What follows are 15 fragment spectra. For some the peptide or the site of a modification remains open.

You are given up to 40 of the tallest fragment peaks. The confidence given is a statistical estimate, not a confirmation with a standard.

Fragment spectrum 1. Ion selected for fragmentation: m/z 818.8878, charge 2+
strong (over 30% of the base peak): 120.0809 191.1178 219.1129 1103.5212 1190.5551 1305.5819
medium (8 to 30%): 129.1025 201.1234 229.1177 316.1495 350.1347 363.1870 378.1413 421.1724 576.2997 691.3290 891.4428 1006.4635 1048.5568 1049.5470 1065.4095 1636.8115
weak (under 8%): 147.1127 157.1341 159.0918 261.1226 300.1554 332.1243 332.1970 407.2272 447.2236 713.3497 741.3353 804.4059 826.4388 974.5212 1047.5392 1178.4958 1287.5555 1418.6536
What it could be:
1. FAIDSPDSLDNVSEK - 99%
Labelled peaks: 120.0809 -> F immonium, 129.1025 -> y1-H2O, 147.1127 -> y1, 191.1178 -> a2, 201.1234 -> SL internal, 219.1129 -> b2, 229.1177 -> ID internal, 300.1554 -> AID internal, 316.1495 -> IDS internal, 332.1970 -> b3, 363.1870 -> y3, 447.2236 -> b4, 576.2997 -> y5, 691.3290 -> y6, 804.4059 -> y7, 891.4428 -> y8, 1006.4635 -> y9, 1103.5212 -> y10, 1190.5551 -> y11, 1305.5819 -> y12, 1418.6536 -> y13

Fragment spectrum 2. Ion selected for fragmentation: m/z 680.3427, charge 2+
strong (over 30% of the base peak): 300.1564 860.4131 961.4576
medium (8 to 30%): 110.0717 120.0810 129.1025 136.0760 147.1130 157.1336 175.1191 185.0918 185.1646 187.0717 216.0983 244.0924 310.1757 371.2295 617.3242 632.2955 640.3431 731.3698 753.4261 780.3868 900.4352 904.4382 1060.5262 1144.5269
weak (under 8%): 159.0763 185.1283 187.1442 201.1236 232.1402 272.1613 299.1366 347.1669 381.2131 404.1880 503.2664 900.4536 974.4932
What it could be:
1. GELVTEVEVGD(+57.02)R - 70%
Labelled peaks: 159.0763 -> a2, 175.1191 -> y1, 187.0717 -> b2, 201.1236 -> VT internal, 272.1613 -> a3, 300.1564 -> b3, 347.1669 -> y2, 381.2131 -> b4-H2O, 404.1880 -> y3, 632.2955 -> y5, 731.3698 -> y6, 860.4131 -> y7, 961.4576 -> y8, 1060.5262 -> y9

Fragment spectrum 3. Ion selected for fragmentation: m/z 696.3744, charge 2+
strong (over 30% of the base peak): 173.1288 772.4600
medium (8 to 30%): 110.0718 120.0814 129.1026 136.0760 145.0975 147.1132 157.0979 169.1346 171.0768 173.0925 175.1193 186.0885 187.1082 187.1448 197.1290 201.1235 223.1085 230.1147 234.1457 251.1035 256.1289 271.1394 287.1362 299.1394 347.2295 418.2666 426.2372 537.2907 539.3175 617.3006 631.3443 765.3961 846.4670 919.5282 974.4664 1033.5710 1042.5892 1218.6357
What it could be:
1. TAGGANFPSAVAISK at M+1 - 99%
Labelled peaks: 120.0814 -> F immonium, 129.1026 -> y1-H2O, 145.0975 -> a2, 147.1132 -> y1, 173.0925 -> b2, 173.1288 -> IS-CO internal, 186.0885 -> AN internal, 201.1235 -> IS internal, 230.1147 -> b3, 234.1457 -> y2, 256.1289 -> PSA internal, 287.1362 -> b4, 347.2295 -> y3, 418.2666 -> y4, 426.2372 -> PSAVA internal, 539.3175 -> PSAVAI internal, 772.4600 -> y8, 919.5282 -> y9, 1033.5710 -> y10

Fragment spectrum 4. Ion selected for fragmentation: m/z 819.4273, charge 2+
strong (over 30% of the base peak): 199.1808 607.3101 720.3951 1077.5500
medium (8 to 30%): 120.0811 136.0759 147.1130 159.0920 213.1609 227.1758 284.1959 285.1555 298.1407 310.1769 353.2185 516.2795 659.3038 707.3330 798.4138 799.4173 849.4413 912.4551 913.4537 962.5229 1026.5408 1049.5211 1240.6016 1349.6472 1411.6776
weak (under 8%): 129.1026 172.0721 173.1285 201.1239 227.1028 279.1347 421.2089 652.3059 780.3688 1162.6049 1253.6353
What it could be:
1. LLGNYDLELPAEYK - 99%
Labelled peaks: 129.1026 -> y1-H2O, 136.0759 -> Y immonium, 147.1130 -> y1, 172.0721 -> GN internal, 199.1808 -> a2, 227.1758 -> b2, 284.1959 -> b3, 285.1555 -> LGN internal, 298.1407 -> PAE internal, 310.1769 -> y2, 421.2089 -> y3-H2O, 607.3101 -> y5, 659.3038 -> b6-NH3, 720.3951 -> y6, 849.4413 -> y7, 962.5229 -> y8, 1077.5500 -> y9, 1240.6016 -> y10, 1411.6776 -> y12

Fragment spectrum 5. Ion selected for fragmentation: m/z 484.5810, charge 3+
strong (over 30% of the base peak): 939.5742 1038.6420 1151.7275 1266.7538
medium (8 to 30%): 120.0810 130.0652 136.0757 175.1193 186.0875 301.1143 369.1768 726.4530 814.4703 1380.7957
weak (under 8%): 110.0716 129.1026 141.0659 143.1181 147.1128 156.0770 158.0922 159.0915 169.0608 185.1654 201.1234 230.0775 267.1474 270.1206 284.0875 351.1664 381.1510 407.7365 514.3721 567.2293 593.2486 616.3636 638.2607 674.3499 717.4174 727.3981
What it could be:
1. N(+0.98)HQWAPTLNIEK - 80%
2. NHQ(+0.98)WAPTLNIEK - 5%
Labelled peaks for the first candidate: 110.0716 -> H immonium, 129.1026 -> y1-H2O, 147.1128 -> y1, 159.0915 -> W immonium, 381.1510 -> b3, 407.7365 -> y7^2+, 567.2293 -> b4, 616.3636 -> y5, 638.2607 -> b5, 717.4174 -> y6, 814.4703 -> y7

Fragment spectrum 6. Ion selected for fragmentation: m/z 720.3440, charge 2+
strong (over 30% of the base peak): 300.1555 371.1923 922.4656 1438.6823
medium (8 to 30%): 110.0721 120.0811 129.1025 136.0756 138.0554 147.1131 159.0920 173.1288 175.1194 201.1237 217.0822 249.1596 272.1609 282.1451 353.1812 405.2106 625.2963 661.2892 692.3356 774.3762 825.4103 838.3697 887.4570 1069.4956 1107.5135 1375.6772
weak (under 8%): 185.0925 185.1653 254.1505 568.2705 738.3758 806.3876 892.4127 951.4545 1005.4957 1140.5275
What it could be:
1. (+27.99)-GTLAM(+15.99)PSIGYGSNK - 80%
2. GT(+27.99)LAM(+15.99)PSIGYGSNK - 10%
Labelled peaks for the first candidate: 129.1025 -> y1-H2O, 136.0756 -> Y immonium, 147.1131 -> y1, 173.1288 -> SI-CO internal, 185.0925 -> PS internal, 201.1237 -> SI internal, 272.1609 -> a3, 282.1451 -> b3-H2O, 300.1555 -> b3, 353.1812 -> b4-H2O, 371.1923 -> b4, 405.2106 -> y4, 568.2705 -> y5, 625.2963 -> y6, 738.3758 -> y7, 825.4103 -> y8, 922.4656 -> y9, 1005.4957 -> y10-CH4SO, 1069.4956 -> y10, 1140.5275 -> y11

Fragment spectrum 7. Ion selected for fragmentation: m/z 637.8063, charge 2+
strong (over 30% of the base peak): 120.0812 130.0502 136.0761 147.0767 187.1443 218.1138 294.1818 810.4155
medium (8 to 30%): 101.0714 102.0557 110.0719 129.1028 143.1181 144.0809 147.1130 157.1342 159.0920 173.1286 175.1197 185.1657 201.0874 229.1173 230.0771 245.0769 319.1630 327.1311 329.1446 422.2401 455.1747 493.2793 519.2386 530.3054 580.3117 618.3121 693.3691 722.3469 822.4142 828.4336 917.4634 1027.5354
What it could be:
1. EDLDALVAED(+57.02)K - 40%
Labelled peaks: 102.0557 -> a1, 129.1028 -> y1-H2O, 147.1130 -> y1, 245.0769 -> b2, 319.1630 -> y2, 455.1747 -> b4-H2O, 519.2386 -> y4, 618.3121 -> y5, 917.4634 -> y8

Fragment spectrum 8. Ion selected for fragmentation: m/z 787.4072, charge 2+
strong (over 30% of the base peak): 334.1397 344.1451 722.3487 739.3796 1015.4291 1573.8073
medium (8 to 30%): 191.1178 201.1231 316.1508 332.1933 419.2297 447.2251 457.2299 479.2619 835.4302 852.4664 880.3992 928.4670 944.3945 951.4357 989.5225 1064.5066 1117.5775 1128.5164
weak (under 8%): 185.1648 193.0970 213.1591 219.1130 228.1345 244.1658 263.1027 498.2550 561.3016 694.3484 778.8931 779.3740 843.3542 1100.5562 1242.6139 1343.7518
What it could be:
1. (+27.99)-SDLLQHIPYFGQK - 75%
2. S(+27.99)DLLQHIPYFGQK - 15%
Labelled peaks for the first candidate: 316.1508 -> a3, 332.1933 -> y3, 344.1451 -> b3, 457.2299 -> b4, 479.2619 -> y4, 694.3484 -> a6, 722.3487 -> b6, 739.3796 -> y6, 778.8931 -> precursor-NH3^2+, 835.4302 -> b7, 852.4664 -> y7, 989.5225 -> y8, 1100.5562 -> y9-NH3, 1117.5775 -> y9, 1242.6139 -> b10, 1343.7518 -> y11, 1573.8073 -> precursor

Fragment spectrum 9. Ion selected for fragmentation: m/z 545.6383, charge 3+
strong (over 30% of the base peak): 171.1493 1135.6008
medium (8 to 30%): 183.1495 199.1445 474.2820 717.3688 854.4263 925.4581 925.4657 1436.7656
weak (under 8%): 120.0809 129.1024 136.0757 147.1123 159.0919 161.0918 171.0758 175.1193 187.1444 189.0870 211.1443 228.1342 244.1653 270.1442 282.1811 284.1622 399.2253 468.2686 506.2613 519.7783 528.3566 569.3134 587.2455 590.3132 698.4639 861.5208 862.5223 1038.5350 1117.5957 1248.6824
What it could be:
1. LPAQSTQQDKPVPPK at M+1 - 65%
Labelled peaks: 129.1024 -> y1-H2O, 147.1123 -> y1, 183.1495 -> a2, 211.1443 -> b2, 244.1653 -> y2, 282.1811 -> b3, 569.3134 -> y10^2+, 854.4263 -> b8

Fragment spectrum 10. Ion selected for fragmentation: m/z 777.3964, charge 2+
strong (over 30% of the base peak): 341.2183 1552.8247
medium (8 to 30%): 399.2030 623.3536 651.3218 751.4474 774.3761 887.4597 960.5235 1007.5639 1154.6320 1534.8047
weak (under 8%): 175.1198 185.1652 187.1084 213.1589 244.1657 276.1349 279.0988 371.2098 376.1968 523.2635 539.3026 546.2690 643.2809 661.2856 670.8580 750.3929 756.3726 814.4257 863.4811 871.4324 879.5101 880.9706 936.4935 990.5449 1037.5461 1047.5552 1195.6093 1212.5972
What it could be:
1. (+27.99)-LDEHKVHYKSNR - 30%
Labelled peaks: 175.1198 -> y1, 376.1968 -> y3, 651.3218 -> b5, 750.3929 -> b6

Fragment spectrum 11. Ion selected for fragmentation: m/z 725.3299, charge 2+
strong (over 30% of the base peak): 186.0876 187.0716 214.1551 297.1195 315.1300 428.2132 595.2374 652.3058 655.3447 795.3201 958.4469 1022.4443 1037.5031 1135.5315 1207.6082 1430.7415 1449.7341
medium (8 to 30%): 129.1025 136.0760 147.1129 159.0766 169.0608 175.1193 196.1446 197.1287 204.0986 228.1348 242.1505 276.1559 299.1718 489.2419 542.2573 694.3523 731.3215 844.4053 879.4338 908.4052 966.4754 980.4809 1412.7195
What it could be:
1. (+27.99)-GTQLNLAEGM(+15.99)DEK - 85%
Labelled peaks: 129.1025 -> y1-H2O, 147.1129 -> y1, 159.0766 -> a2, 169.0608 -> b2-H2O, 187.0716 -> b2, 214.1551 -> QL-CO internal, 228.1348 -> LN internal, 242.1505 -> QL internal, 276.1559 -> y2, 297.1195 -> b3-H2O, 299.1718 -> NLA internal, 315.1300 -> b3, 428.2132 -> b4, 542.2573 -> b5, 595.2374 -> y5, 655.3447 -> b6, 731.3215 -> y7-CH4SO, 795.3201 -> y7, 844.4053 -> y8-CH4SO, 908.4052 -> y8, 958.4469 -> y9-CH4SO, 1022.4443 -> y9, 1135.5315 -> y10

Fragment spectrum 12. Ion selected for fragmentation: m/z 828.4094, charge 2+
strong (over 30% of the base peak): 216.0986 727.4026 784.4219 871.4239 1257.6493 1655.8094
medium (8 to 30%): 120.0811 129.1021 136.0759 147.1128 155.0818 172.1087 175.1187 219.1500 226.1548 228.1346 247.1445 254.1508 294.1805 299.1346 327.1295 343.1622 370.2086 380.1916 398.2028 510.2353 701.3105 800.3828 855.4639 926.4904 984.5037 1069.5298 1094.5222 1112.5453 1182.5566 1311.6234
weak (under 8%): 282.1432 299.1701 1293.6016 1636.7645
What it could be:
1. VFVQANTYLDEATGK - 60%
Labelled peaks: 120.0811 -> F immonium, 129.1021 -> y1-H2O, 136.0759 -> Y immonium, 147.1128 -> y1, 219.1500 -> a2, 247.1445 -> b2, 1182.5566 -> y11, 1293.6016 -> y12-NH3

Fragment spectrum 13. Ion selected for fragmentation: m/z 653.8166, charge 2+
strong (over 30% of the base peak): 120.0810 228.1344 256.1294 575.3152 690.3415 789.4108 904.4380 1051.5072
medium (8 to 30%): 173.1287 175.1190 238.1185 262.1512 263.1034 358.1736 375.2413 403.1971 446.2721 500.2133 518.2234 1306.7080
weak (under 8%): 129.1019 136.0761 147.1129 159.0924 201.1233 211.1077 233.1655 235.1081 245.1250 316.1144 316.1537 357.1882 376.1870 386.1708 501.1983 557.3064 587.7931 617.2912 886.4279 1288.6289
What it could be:
1. (+27.99)-NLFDVDEAISR - 50%
Labelled peaks: 120.0810 -> F immonium, 173.1287 -> IS-CO internal, 175.1190 -> y1, 201.1233 -> IS internal, 228.1344 -> a2, 235.1081 -> FD-CO internal, 238.1185 -> b2-H2O, 245.1250 -> y2-NH3, 256.1294 -> b2, 262.1512 -> y2, 263.1034 -> FD internal, 316.1144 -> DEA internal, 376.1870 -> LFD internal, 386.1708 -> b3-NH3, 403.1971 -> b3, 446.2721 -> y4, 500.2133 -> b4-H2O, 501.1983 -> b4-NH3, 518.2234 -> b4, 557.3064 -> y5-H2O, 575.3152 -> y5, 617.2912 -> b5, 690.3415 -> y6, 789.4108 -> y7, 886.4279 -> y8-H2O, 904.4380 -> y8, 1051.5072 -> y9

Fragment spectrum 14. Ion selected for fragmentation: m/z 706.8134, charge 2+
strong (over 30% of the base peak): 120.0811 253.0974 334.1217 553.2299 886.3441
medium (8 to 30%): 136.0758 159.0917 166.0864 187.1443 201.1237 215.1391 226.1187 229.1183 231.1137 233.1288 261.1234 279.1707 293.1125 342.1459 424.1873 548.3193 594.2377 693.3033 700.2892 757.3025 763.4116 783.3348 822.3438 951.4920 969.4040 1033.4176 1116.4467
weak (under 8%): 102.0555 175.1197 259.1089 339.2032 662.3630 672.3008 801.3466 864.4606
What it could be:
1. WM(+15.99)PYYEFTLF - 98%
Labelled peaks: 102.0555 -> E immonium, 120.0811 -> F immonium, 136.0758 -> Y immonium, 159.0917 -> W immonium, 166.0864 -> y1, 187.1443 -> TL-CO internal, 215.1391 -> TL internal, 233.1288 -> PY-CO internal, 261.1234 -> PY internal, 279.1707 -> y2, 293.1125 -> YE internal, 334.1217 -> b2, 424.1873 -> PYY internal, 553.2299 -> PYYE internal, 594.2377 -> b4, 693.3033 -> b5-CH4SO, 757.3025 -> b5, 801.3466 -> PYYEFT internal, 822.3438 -> b6-CH4SO, 886.3441 -> b6, 1033.4176 -> b7, 1116.4467 -> b8-H2O

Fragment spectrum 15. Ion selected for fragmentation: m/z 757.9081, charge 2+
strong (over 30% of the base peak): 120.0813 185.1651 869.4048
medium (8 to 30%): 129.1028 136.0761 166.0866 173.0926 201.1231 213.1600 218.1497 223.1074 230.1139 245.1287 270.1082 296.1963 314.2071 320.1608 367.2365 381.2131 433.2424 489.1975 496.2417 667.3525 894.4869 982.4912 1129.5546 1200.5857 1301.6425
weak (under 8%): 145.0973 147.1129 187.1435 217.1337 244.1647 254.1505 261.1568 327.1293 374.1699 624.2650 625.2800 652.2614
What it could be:
1. IVTAFLPFEDYAK at M+1 - 99%
Labelled peaks: 120.0813 -> F immonium, 129.1028 -> y1-H2O, 136.0761 -> Y immonium, 145.0973 -> TA-CO internal, 147.1129 -> y1, 173.0926 -> TA internal, 185.1651 -> a2, 201.1231 -> y2-NH3, 213.1600 -> b2, 217.1337 -> PF-CO internal, 218.1497 -> y2, 245.1287 -> PF internal, 296.1963 -> b3-H2O, 314.2071 -> b3, 320.1608 -> TAF internal, 367.2365 -> b4-H2O, 374.1699 -> PFE internal, 381.2131 -> y3, 433.2424 -> TAFL internal, 489.1975 -> PFED internal, 496.2417 -> y4, 625.2800 -> y5, 652.2614 -> PFEDY internal, 869.4048 -> y7, 982.4912 -> y8, 1129.5546 -> y9, 1200.5857 -> y10, 1301.6425 -> y11

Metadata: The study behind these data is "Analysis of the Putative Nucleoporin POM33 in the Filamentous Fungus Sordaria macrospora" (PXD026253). Biological source: Sordaria macrospora. The study asks which proteins interact with the putative nucleoporin POM33 in Sordaria macrospora, and whether it anchors the STRIPAK complex. TagRFP-T pulldowns from a POM33-TagRFP-T complemented deletion strain were compared with a free TagRFP-T control strain, with three biological replicates in two independent experiments, followed by label-free quantification. For digestion, trypsin was used. Run on Q Exactive HF. These are deconvoluted peaks, so an ion of higher charge, the precursor included, can appear at its 1+ m/z.